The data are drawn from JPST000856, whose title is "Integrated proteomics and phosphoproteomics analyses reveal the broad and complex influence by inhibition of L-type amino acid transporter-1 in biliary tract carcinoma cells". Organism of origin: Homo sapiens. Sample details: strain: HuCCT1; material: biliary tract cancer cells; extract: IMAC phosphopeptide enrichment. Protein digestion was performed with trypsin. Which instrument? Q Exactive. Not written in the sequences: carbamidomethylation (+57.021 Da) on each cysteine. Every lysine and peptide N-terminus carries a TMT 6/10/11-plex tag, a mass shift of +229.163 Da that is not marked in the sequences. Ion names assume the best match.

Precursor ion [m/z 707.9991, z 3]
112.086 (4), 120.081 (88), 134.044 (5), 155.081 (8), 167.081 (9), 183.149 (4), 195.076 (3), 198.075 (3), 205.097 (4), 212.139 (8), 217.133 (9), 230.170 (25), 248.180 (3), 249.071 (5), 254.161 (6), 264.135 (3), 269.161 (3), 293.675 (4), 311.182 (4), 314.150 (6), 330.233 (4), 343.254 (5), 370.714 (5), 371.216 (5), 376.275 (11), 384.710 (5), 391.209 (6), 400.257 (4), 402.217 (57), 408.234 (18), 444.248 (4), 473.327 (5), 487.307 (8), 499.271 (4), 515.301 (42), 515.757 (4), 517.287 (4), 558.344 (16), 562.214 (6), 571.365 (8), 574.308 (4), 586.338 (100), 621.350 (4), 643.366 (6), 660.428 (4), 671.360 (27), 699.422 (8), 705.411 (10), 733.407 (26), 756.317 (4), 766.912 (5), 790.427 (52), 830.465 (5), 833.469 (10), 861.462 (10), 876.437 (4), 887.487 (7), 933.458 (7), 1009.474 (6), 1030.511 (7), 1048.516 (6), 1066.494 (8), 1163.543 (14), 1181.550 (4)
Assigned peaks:
ion	m/z
y1 +D	134.044
y2 +D	249.071
b2 +GD	402.217
b3 +L	515.301
b4 +A	586.338
b5 +F	733.407
b6 +G	790.427
b7 +A	861.462
y5-H3PO4	562.214
y7-H3PO4	756.317
y9-H3PO4	1009.474
y10-H3PO4	1066.494
y11-H3PO4	1163.543
a3	487.307
a4	558.344
a5	705.411
a7	833.469
int. PG	155.081
int. FG	205.097
int. PR	254.161
int. GPR	311.182
int. PGPR	408.234
imm. R-NH3	112.086
imm. F	120.081
tag ion	230.170
Rank 1: GDLAFGAPGPRPPS(+79.97)PFDD, 99%
Chemical formula: C90[13C]4H138N22[15N]O31P
Precursor error: -0.8 ppm
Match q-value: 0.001
Source protein: Mediator of RNA polymerase II transcription subunit 12 (MED12, Q93074)
Residues: 622-639
Protein's organism: Homo sapiens